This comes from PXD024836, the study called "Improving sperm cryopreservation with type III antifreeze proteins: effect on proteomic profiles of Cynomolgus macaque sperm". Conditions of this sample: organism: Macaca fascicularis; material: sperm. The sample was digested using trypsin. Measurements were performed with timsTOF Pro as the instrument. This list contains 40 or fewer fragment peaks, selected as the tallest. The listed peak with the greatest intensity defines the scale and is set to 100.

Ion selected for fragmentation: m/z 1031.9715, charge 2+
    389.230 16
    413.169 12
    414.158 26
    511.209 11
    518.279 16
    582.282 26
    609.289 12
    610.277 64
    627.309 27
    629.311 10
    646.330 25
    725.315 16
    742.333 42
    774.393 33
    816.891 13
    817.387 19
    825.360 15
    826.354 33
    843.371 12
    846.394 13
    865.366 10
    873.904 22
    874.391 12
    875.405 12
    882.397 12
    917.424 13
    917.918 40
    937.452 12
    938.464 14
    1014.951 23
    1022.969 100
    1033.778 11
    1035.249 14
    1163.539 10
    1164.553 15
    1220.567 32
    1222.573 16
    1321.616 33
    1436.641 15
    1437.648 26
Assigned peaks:
389.230,y3
518.279,y4
646.330,y5
774.393,y6
937.452,y7
1163.539,y9
582.282,y9 2+
1220.567,y10
1321.616,y11
1436.641,y12
816.891,y14 2+
873.904,y16 2+
917.424,y17 2+
627.309,b7
742.333,b8
843.371,b9
629.311,y5-NH3
413.169,b5-H2O
414.158,b5-NH3
511.209,b6-NH3
609.289,b7-H2O
610.277,b7-NH3
725.315,b8-NH3
825.360,b9-H2O
826.354,b9-NH3
882.397,b10-H2O
1022.969,prec-H2O 2+
817.387,y14 2+ iso1
938.464,y7 iso1
1437.648,y12 iso1
Best match: QTSGGPVDTGPEYQQELEK
Confidence: very high
Modifications: none
Monoisotopic mass: 2061.9491 Da
Mass error: -10.0 ppm
Precursor neutral mass: 2061.928 Da